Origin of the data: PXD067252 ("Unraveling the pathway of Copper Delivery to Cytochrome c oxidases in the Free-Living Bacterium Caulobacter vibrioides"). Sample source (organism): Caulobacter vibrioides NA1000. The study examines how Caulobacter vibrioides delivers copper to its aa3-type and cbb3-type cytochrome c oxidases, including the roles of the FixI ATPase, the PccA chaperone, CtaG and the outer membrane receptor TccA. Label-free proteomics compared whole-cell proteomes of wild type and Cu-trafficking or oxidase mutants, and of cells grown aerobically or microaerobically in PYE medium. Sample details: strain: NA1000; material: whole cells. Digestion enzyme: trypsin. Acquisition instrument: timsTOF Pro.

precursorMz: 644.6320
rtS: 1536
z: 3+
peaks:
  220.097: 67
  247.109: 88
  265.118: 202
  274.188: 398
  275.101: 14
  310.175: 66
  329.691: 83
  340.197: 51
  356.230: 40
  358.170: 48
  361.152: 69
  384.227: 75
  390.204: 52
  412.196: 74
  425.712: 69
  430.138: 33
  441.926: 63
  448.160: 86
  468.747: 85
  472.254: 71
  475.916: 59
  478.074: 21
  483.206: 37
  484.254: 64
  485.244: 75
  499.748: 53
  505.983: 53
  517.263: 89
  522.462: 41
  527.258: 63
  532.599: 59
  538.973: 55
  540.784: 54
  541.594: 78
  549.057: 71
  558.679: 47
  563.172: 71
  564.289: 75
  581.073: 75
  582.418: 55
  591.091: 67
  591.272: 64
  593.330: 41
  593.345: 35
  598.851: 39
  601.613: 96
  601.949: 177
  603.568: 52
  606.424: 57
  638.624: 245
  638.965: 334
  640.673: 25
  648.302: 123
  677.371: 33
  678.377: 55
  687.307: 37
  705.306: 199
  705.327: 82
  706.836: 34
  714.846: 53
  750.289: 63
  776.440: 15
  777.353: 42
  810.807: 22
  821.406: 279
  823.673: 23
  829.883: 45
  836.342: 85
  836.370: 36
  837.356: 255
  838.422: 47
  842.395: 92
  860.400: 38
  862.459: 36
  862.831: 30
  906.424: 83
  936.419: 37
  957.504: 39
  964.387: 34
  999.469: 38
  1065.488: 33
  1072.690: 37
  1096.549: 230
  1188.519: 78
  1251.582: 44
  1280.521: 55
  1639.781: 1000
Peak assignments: 274.188 (y2) | 591.272 (y5) | 648.302 (y6) | 705.306 (y7) | 836.370 (y8) | 1639.781 (y15) | 860.400 (b7) | 1096.549 (b9) | 714.846 (b13(2+)) | 687.307 (y7-H2O) | 275.101 (b2-H2O) | 842.395 (b7-H2O) | 265.118 (a2) | 638.624 (precursor-H2O(3+)) | 638.965 (precursor-NH3(3+)) | 340.197 (internal PNK) | 356.230 (internal NKL) | 483.206 (internal DHVM)
ID: EYPNKLDHVMGGSDDVR (confidence 99%)
Mods: none
Chemical formula: C81H126N24O29S
Precursor mass error: -5.3 ppm
Share of listed intensity explained: 42%
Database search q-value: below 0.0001
Protein match: DUF2891 domain-containing protein (CCNA_01256, A0A0H3C6W9)
Taxon: Caulobacter vibrioides
Precursor neutral mass: 1930.874 Da